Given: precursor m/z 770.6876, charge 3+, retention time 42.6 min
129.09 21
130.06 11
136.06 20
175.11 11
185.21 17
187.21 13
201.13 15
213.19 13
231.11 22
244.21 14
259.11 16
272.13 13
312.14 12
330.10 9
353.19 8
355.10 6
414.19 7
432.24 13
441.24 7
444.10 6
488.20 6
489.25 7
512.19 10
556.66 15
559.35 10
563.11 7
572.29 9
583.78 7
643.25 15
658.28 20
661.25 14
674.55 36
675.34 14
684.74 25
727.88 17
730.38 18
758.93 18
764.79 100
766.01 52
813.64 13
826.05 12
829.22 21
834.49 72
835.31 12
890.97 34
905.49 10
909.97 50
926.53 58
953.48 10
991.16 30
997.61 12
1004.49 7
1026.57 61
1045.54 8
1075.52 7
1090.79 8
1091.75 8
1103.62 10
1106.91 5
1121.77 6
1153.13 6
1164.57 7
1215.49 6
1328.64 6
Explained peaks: 175.11 [y1]; 231.11 [a2]; 259.11 [b2]; 312.14 [b3-H2O]; 330.10 [b3]; 414.19 [y4-H2O]; 432.24 [y4]; 441.24 [b4-H2O]; 512.19 [b5-H2O]; 556.66 [y14^3+]; 583.78 [b10^2+]; 643.25 [b6]; 658.28 [y6]; 661.25 [y17^3+]; 684.74 [y18^3+]; 727.88 [y19^3+]; 730.38 [y12^2+]; 764.79 [p-H2O^3+]; 834.49 [y14^2+]; 890.97 [y15^2+]; 926.53 [y16^2+]; 991.16 [y17^2+]; 1026.57 [y18^2+]; 1090.79 [y19^2+]
Suggested sequence: EEAEALHAWERGSWPEGAER (confidence 99%)
Mods: none; Chemical formula: C100H144N30O34; Theoretical neutral mass: 2309.0461 Da; Mass error: -2.2 ppm; Cleavages seen: 11 of 19; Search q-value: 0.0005; From protein: Microtubule-associated protein 1A (Map1a, Q9QYR6); Position in protein: 2358-2377; Taxon: Mus musculus; Neutral mass: 2309.041 Da

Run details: Species: Mus musculus. Experimental condition: strain: Swiss; material: brain synaptic membrane fraction; time: postnatal day 15; extract: co-immunoprecipitation, on-bead tryptic digest. Protein digestion was performed with trypsin. Acquisition details: instrument Orbitrap Fusion, fragmentation HCD. Expect fragment mass errors of up to 0.5 m/z.